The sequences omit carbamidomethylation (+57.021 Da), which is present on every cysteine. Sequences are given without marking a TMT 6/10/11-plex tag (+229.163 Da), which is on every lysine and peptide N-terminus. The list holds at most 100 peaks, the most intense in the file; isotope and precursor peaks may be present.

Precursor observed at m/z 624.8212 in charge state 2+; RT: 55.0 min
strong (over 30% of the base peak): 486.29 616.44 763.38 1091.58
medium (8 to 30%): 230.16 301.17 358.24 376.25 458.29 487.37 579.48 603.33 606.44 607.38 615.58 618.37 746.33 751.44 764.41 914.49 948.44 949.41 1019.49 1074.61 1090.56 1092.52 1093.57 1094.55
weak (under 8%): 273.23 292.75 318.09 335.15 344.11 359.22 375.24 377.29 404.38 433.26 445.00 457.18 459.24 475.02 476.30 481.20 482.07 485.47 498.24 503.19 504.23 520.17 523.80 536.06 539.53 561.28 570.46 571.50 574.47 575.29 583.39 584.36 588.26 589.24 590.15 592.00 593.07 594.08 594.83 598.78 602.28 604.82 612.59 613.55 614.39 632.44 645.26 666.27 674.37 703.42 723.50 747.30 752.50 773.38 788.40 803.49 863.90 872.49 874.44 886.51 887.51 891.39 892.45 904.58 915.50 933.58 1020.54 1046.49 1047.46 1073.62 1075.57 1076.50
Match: AGQPPAYCR [99%]
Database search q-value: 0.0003
Neutral mass: 1247.628 Da
Order not fixed by the main ion series: P5-A6
Fragment assignments: 335.15 is y2, 498.24 is y3, 666.27 is y5, 763.38 is y6, 891.39 is y7, 948.44 is y8, 301.17 is b1, 358.24 is b2, 486.29 is b3, 583.39 is b4, 751.44 is b6, 914.49 is b7, 1074.61 is b8, 318.09 is y2-NH3, 481.20 is y3-NH3, 746.33 is y6-NH3, 273.23 is a1, 458.29 is a3, 359.22 is b2 M+1, 482.07 is y3-NH3 M+1, 487.37 is b3 M+1, 747.30 is y6-NH3 M+1, 752.50 is b6 M+1, 764.41 is y6 M+1, 915.50 is b7 M+1, 949.41 is y8 M+1, 1075.57 is b8 M+1

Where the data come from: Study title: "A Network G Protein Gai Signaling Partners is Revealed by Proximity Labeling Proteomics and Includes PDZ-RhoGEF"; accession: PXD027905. Sampled organism(s): Homo sapiens. Proteolysis: trypsin. Peptides were fragmented with CID and the spectra were recorded on Orbitrap Fusion. Expect fragment mass errors of up to 0.5 m/z.